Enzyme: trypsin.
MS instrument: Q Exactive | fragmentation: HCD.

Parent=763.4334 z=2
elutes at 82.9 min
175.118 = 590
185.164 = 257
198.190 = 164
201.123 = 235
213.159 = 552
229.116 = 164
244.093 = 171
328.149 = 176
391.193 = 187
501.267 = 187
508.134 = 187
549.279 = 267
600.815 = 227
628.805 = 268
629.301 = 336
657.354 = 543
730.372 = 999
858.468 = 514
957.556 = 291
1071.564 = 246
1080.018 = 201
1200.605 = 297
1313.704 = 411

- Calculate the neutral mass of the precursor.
  The neutral mass is 1524.852 Da, from (m/z − 1.00728) × 2.

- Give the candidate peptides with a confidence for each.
  IVLENVKPLESER (prob. 99%)

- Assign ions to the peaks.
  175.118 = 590 y1+
185.164 = 257 a2+
198.190 = 164 unknown
201.123 = 235 unknown
213.159 = 552 b2+
229.116 = 164 unknown
244.093 = 171 internal EN
328.149 = 176 unknown
391.193 = 187 y3+
501.267 = 187 unknown
508.134 = 187 unknown
549.279 = 267 unknown
600.815 = 227 y10++
628.805 = 268 unknown
629.301 = 336 unknown
657.354 = 543 y11++
730.372 = 999 y6+
858.468 = 514 y7+
957.556 = 291 unknown
1071.564 = 246 y9+
1080.018 = 201 unknown
1200.605 = 297 y10+
1313.704 = 411 y11+

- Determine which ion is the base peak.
  Assignment for m/z 730.372: y6+, i.e. the last 6 residues (PLESER), charge 1+.

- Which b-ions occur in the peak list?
  b2.

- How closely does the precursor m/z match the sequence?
  The computed m/z is 763.4329; the error is therefore +0.7 ppm.

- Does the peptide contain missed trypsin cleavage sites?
  No site was missed.